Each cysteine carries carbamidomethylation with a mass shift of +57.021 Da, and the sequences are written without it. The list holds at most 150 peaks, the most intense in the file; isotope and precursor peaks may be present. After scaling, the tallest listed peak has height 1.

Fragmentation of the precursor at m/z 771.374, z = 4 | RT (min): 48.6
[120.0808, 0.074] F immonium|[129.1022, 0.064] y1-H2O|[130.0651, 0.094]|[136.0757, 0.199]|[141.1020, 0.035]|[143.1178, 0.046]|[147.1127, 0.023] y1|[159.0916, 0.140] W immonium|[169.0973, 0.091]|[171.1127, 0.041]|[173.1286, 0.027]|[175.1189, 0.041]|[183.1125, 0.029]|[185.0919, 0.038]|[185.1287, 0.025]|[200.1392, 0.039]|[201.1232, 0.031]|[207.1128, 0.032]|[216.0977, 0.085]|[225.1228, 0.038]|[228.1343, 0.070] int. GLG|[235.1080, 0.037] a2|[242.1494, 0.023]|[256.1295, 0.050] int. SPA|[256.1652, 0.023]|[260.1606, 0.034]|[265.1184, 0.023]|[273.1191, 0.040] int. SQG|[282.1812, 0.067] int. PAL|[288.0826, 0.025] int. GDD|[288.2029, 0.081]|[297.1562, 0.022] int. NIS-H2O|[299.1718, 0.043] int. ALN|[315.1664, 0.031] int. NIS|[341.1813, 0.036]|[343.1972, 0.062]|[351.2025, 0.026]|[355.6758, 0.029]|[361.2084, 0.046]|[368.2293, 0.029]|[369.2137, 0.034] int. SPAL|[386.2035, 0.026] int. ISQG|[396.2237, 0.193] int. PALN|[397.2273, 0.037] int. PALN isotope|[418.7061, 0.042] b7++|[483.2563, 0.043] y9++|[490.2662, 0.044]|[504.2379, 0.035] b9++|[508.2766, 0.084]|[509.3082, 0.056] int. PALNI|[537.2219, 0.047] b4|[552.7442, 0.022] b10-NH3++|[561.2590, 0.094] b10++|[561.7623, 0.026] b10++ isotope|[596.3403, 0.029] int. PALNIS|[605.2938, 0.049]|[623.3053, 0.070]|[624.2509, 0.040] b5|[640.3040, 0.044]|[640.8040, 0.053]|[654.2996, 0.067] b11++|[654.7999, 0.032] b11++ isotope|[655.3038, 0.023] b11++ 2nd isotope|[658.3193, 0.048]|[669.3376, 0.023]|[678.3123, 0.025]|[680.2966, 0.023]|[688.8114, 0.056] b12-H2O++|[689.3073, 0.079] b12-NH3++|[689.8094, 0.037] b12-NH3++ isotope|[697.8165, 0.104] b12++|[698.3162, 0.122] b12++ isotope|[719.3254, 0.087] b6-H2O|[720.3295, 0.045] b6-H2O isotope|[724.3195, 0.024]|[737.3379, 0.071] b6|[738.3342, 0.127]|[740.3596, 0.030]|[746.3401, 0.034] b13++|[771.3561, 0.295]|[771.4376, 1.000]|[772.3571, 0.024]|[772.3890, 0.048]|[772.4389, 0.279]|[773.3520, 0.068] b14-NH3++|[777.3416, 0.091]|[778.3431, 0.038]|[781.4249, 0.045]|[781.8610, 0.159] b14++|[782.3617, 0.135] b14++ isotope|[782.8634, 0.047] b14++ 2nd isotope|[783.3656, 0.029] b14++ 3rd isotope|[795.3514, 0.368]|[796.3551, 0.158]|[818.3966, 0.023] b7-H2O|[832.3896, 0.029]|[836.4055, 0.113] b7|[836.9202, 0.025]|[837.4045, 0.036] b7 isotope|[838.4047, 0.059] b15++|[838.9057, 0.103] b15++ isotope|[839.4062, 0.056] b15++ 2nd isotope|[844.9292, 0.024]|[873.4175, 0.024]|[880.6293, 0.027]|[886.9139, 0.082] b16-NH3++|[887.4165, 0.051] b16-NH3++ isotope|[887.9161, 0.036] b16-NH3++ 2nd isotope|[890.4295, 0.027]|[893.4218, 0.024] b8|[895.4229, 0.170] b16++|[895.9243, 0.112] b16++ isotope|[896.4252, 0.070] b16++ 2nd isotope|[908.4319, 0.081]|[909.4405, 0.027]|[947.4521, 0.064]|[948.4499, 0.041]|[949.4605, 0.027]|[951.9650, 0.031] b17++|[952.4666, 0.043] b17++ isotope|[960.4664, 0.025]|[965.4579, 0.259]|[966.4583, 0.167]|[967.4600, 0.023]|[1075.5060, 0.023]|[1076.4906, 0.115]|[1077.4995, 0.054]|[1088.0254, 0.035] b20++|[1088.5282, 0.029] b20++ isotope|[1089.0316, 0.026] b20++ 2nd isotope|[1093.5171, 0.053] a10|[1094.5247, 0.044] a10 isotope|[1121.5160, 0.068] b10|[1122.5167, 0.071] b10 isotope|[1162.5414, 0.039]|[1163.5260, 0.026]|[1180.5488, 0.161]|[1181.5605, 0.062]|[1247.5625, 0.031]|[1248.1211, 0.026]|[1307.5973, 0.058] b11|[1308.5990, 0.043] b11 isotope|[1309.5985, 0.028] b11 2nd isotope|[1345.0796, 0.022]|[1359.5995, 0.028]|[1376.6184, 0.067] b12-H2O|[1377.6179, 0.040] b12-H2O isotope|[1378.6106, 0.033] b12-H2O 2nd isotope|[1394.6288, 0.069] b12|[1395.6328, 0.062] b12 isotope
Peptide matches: {"FDHHSIVGNNWSPALNISQGLGDDFTLK": "90%"}
Molecular formula: C138H204N38O43; Monoisotopic mass: 3081.4944 Da; Intensity explained: 43%; Backbone bonds with an ion: 17 of 27; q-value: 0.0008; Taxon: Escherichia coli; Precursor neutral mass: 3081.467 Da; Stretches of unproven order: F1-H4, S18-Q19, L21-L27

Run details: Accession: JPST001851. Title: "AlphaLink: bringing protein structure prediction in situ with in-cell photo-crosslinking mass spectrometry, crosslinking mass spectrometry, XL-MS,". Source organism: Escherichia coli. Photo-leucine labelled E. coli UV-crosslinked in cells; membrane enrichment, SDS-PAGE in-gel trypsin digestion, SCX then SEC fractionation; C18 nanoLC on Orbitrap Fusion Lumos, DDA, decision-tree HCD, Orbitrap MS2. Sample conditions: run type: fraction series; strain: K12; material: cells; treatment: photo-leucine labelling and in-cell UV crosslinking; dose: 0.75 mM photo-leucine; time: 22 h growth; medium: M9 minimal medium with 0.2% glucose; extract: membrane fraction, crosslinked peptides enriched by SCX and SEC; fraction: SCX20_SEC6. Protein cleavage by trypsin. The mass spectrometer was Orbitrap Fusion Lumos.